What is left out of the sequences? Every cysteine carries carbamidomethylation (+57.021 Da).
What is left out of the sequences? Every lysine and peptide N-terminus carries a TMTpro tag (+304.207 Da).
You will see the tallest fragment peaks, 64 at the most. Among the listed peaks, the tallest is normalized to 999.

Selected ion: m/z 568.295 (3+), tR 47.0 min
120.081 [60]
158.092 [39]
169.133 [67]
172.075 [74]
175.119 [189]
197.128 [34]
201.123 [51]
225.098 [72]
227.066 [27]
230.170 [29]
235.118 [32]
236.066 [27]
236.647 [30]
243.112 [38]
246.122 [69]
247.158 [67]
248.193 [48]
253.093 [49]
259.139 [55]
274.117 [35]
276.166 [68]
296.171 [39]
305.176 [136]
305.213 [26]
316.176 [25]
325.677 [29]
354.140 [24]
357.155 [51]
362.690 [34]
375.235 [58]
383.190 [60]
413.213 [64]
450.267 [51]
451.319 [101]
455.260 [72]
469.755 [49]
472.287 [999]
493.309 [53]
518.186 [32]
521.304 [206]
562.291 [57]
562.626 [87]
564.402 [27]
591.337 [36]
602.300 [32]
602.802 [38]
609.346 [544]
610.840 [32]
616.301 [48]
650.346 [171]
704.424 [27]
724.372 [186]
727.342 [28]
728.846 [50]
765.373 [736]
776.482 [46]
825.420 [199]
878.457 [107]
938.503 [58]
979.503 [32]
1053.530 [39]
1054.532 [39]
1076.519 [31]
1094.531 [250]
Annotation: 472.287 = y4 | 765.373 = b4 | 609.346 = y5 | 1094.531 = b7 | 521.304 = b2 | 825.420 = y7 | 175.119 = y1 | 724.372 = y6 | 650.346 = b3 | 305.176 = y5 2+ | 878.457 = b5 | 562.626 = precursor-H2O 3+ M+1 | 225.098 = int(DH-CO) | 455.260 = y4-NH3 | 276.166 = y2 | 169.133 = int(PV-CO) | 413.213 = y7 2+ | 120.081 = immonium F | 938.503 = y8 | 375.235 = y3 | 562.291 = precursor-H2O 3+ | 259.139 = y2-NH3 | 493.309 = a2 | 201.123 = int(VT) | 469.755 = y8 2+ | 253.093 = int(DH) | 616.301 = b8 2+ | 1054.532 = y9 M+1 | 158.092 = y1-NH3 | 1053.530 = y9 | 296.171 = y5-H2O 2+ | 591.337 = y5-H2O | 362.690 = y6 2+ | 197.128 = int(PV) | 979.503 = b6 | 235.118 = int(HP) | 1076.519 = b7-H2O | 236.647 = y4 2+ | 305.213 = cleaved tag | 354.140 = int(TDH)
Peptide: S(-18.01)FEDLTDHPVTR, fairly high
Modifications: dehydration on S1
Elemental formula: C69[13C]7H116N18[15N]2O24
Calculated mass: 1701.8647 Da
Share of listed intensity explained: 83%
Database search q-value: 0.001
Observed mass: 1701.863 Da
Order not shown by the fragments: S1-F2

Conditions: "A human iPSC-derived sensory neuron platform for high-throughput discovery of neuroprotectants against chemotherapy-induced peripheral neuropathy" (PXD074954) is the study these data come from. Taxon: Homo sapiens. Conditions of this sample: run type: fraction series; extract: Fe-NTA phosphopeptide enrichment; fraction: 7. Digestion was done with trypsin. The measurements used Orbitrap Ascend as the mass spectrometer and HCD for fragmentation.